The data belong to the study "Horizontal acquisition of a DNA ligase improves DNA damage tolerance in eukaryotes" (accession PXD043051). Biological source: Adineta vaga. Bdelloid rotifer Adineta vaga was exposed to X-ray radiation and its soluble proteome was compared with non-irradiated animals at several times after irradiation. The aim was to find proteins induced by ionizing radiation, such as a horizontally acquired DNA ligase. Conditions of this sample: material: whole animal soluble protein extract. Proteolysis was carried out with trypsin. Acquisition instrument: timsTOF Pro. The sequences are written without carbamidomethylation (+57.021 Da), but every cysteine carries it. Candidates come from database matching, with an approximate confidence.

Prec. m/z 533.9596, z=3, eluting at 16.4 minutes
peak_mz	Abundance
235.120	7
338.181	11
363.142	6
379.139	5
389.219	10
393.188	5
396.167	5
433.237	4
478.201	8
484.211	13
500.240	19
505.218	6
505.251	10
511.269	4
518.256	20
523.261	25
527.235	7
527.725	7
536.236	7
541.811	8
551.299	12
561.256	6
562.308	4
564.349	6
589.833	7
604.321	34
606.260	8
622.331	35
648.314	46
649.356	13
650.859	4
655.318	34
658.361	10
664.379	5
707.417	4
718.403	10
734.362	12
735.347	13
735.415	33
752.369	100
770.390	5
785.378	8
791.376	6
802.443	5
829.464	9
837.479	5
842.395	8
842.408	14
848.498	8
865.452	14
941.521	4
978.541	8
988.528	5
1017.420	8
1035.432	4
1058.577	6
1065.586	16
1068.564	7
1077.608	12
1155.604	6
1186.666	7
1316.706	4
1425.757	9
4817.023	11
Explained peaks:
389.219 y(3)
518.256 y(4)
655.318 y(5)
752.369 y(6)
865.452 y(7)
433.237 y(7)++
978.541 y(8)
1077.608 y(9)
589.833 y(10)++
658.361 y(11)++
523.261 b(5)
622.331 b(6)
735.415 b(7)
848.498 b(8)
541.811 b(10)++
500.240 y(4)-H2O
734.362 y(6)-H2O
735.347 y(6)-NH3
649.356 y(11)-H2O++
505.251 b(5)-H2O
604.321 b(6)-H2O
1065.586 b(10)-NH3
707.417 a(7)
235.120 PH internal
338.181 VHT internal
606.260 PHENQ internal
Best candidate: ANVHTVILPHENQK - 99%
Mods: none; Monoisotopic mass: 1598.8529 Da; Matched intensity: 62%; Bond coverage: 9 of 13; Order taken from the database: A1-V3, N12-K14